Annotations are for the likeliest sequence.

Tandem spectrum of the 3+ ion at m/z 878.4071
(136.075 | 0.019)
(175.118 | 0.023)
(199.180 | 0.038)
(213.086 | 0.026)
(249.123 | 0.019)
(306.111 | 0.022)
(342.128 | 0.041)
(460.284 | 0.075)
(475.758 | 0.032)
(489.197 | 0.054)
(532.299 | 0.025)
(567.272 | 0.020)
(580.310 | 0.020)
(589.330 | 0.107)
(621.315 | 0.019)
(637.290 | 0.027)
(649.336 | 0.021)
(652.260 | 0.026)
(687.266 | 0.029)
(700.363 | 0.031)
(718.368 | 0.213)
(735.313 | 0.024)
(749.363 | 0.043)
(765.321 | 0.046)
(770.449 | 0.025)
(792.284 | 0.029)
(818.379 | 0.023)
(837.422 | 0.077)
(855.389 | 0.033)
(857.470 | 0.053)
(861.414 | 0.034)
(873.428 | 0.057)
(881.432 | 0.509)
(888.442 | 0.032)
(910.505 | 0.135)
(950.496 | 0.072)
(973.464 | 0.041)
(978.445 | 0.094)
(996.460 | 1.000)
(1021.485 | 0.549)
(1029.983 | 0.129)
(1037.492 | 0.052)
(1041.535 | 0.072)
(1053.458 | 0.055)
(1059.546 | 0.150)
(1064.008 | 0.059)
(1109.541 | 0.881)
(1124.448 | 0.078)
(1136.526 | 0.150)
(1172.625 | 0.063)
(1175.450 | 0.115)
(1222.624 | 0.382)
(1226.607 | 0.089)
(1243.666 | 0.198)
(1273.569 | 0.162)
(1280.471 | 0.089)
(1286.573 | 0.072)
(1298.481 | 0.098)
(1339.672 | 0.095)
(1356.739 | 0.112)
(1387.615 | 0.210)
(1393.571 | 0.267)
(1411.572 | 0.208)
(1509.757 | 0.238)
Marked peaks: 175.118 y1, 460.284 y4, 589.330 y5, 718.368 y6, 881.432 y7, 996.460 y8, 1109.541 y9, 1222.624 y10, 1509.757 y12, 888.442 y14++, 1064.008 y17++, 1124.448 b9, 1298.481 b10, 1411.572 b11, 700.363 y6-H2O, 978.445 y8-H2O, 973.464 y16-H2O++, 213.086 b2-H2O, 342.128 b3-H2O, 489.197 b4-H2O, 652.260 b5-H2O, 1280.471 b10-H2O, 1393.571 b11-H2O, 136.075 Y immonium
ID: ETEFYTSHEC(+71.04)LLLDYEEALTR
Est. probability: 90%
Molecular formula: C116H173N27O41S; Monoisotopic mass: 2632.2003 Da; Precursor error: -0.3 ppm; Share of listed intensity explained: 59%; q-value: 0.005; Neutral mass: 2632.199 Da; Order not fixed by the main ion series: E1-F4, Y5-S7, H8-E9, A18-T20

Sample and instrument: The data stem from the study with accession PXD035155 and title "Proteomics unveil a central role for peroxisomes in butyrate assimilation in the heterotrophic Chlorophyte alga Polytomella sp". Biological source: Polytomella sp. SAG 198.80. Conditions of this sample: strain: SAG 198.80; material: cells; medium: HBP medium with butyrate (1 gC/L); time: exponential growth phase. Proteins were proteolysed with trypsin. Data acquired on Q Exactive HF.